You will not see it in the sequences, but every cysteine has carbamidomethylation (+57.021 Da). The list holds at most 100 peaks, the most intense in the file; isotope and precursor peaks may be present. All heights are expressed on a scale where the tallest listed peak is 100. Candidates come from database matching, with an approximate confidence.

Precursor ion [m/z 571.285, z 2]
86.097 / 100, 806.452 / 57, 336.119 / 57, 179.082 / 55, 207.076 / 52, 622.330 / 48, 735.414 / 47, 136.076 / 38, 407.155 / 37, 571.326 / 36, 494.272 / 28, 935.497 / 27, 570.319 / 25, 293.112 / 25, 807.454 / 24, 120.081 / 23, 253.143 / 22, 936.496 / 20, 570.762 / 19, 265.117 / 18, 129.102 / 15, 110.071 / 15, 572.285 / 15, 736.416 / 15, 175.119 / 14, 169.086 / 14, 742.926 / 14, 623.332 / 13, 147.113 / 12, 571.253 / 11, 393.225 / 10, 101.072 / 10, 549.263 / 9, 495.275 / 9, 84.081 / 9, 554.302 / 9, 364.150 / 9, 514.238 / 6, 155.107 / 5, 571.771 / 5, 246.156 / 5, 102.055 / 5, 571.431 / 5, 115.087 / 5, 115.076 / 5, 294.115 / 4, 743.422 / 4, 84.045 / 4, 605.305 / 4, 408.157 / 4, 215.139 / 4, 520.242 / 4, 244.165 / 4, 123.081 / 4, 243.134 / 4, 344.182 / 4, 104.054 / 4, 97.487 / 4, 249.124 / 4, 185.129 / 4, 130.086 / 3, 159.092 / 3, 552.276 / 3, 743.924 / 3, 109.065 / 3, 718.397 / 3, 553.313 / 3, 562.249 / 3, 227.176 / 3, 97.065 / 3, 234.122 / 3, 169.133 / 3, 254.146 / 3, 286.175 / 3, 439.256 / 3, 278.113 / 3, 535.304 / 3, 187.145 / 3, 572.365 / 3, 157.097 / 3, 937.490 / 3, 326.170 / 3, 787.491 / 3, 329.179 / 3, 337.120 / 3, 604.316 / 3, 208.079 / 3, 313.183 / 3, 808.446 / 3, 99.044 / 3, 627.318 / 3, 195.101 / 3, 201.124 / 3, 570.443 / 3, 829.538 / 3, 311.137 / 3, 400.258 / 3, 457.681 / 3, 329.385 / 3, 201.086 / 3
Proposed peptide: [Carbamyl]-YEALQTFAR
Probability: 0.99
Share of listed intensity explained: 62%
Observed mass: 1140.555 Da
Peak labels: 175.119 -> y1, 246.156 -> y2, 393.225 -> y3, 494.272 -> y4, 622.330 -> y5, 735.414 -> y6, 806.452 -> y7, 935.497 -> y8, 207.076 -> b1, 336.119 -> b2, 407.155 -> b3, 520.242 -> b4, 604.316 -> y5-H2O, 605.305 -> y5-NH3, 179.082 -> a1, 185.129 -> AL internal, 201.086 -> EA internal, 249.124 -> TF internal, 84.045 -> E-H2O immonium, 86.097 -> L/I immonium, 101.072 -> Q immonium, 102.055 -> E immonium, 120.081 -> F immonium, 136.076 -> Y immonium, 208.079 -> b1 13C, 337.120 -> b2 13C, 408.157 -> b3 13C, 495.275 -> y4 13C, 623.332 -> y5 13C, 736.416 -> y6 13C, 807.454 -> y7 13C, 936.496 -> y8 13C

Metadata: This one is from Homo sapiens. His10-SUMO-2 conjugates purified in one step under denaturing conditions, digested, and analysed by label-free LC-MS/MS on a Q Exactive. Recorded for this sample: strain: U2OS; treatment: hydroxyurea; time: 2 h; extract: His10-SUMO-2 conjugate purification (denaturing). Digest: trypsin. Precursor fragmentation: HCD.